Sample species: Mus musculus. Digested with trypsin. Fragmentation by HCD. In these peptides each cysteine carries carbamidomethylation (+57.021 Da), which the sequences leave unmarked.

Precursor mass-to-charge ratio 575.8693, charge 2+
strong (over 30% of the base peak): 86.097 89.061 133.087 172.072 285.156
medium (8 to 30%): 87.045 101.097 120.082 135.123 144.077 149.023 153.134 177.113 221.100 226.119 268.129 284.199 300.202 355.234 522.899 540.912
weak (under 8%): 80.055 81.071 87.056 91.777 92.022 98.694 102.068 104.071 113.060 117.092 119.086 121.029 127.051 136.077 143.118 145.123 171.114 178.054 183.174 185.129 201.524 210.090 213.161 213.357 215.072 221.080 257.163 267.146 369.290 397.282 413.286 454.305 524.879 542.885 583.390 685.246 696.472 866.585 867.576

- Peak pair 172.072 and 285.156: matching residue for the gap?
  The gap equals 113.084 and corresponds to leucine or isoleucine (L/I), which has a residue mass of 113.084.

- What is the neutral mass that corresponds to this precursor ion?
  1149.724 Da. Working: subtract the proton mass 1.00728 from the m/z, then multiply by 2.

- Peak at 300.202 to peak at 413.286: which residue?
  Observed 113.084, residue mass 113.084, matched to leucine or isoleucine (L/I).

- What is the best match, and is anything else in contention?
  1. NGLAVLAVLFK[+6.0201], 99%

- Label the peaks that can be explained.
  imm L/I 86.097, a1 87.056, imm F 120.082, y1-H2O 135.123, a2 144.077, y1 153.134, b2 172.072, a3 257.163, b3-H2O 267.146, b3-NH3 268.129, internal LAV 284.199, b3 285.156, y2 300.202, internal AVLA 355.234, internal LAVL 397.282, y3 413.286, y5 583.390, y6 696.472, y8 866.585

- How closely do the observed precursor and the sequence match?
  We calculate m/z 575.8681, so the error is +2.0 ppm.

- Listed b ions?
  b2 and b3.

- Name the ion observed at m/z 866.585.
  m/z: 866.585 | Ion: y8 | Description: the last 8 residues (AVLAVLFK), charge 1+